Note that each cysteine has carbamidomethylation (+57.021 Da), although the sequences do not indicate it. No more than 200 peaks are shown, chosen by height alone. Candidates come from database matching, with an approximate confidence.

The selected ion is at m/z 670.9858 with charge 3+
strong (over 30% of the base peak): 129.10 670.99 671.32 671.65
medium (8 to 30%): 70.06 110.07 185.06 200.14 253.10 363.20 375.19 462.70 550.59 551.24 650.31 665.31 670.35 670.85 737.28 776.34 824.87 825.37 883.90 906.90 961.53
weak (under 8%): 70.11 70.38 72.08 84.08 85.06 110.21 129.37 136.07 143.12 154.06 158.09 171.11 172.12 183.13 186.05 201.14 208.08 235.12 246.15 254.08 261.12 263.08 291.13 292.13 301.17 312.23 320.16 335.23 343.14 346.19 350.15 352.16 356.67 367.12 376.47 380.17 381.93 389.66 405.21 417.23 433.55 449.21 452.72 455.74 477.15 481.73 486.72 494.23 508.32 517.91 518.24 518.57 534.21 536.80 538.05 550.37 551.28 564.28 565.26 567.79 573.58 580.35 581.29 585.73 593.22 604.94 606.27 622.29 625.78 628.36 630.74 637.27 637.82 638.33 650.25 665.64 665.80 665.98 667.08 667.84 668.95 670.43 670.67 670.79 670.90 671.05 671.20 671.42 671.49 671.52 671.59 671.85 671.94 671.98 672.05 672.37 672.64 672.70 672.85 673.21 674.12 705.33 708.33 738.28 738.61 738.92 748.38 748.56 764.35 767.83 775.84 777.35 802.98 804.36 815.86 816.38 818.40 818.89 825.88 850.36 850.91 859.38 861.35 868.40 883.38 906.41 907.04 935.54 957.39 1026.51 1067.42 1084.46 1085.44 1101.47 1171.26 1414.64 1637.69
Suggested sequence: AKYPHDVVNHLSCDEAR
Match confidence: 99%
Other possibilities: none in contention
Calculated monoisotopic mass: 2009.9378 Da | Precursor mass error: -1.1 ppm | Share of listed intensity explained: 48% | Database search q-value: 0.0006
Fragment assignments: 70.06 -> imm P, 72.08 -> imm V, 110.07 -> imm H, 136.07 -> imm Y, 200.14 -> b2, 246.15 -> y2, 352.16 -> internal-HDV, 356.67 -> b6(2+), 363.20 -> b3, 375.19 -> y3, 455.74 -> b8(2+), 551.24 -> y9(2+), 581.29 -> b10(2+), 637.82 -> b11(2+), 650.25 -> y5, 650.31 -> y11(2+), 665.31 -> precursor-NH3(3+), 670.99 -> precursor(3+), 671.32 -> precursor(3+) 13C, 737.28 -> y6, 738.28 -> y6 13C, 767.83 -> y13-NH3(2+), 776.34 -> y13(2+), 815.86 -> y14-H2O(2+), 816.38 -> y14-NH3(2+), 818.89 -> b14(2+), 824.87 -> y14(2+), 825.37 -> y14(2+) 13C, 825.88 -> y14(2+) 13C2, 850.36 -> y7, 883.38 -> b15(2+), 906.41 -> y15(2+), 1084.46 -> y9-NH3, 1101.47 -> y9, 1414.64 -> y12

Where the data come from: The material is from Equus caballus. Conditions of this sample: material: spermatozoa; method: reversed-phase UHPLC, positive ESI, Q-TOF, auto MS/MS, label-free. Digestion was done with trypsin. Fragmentation = CID.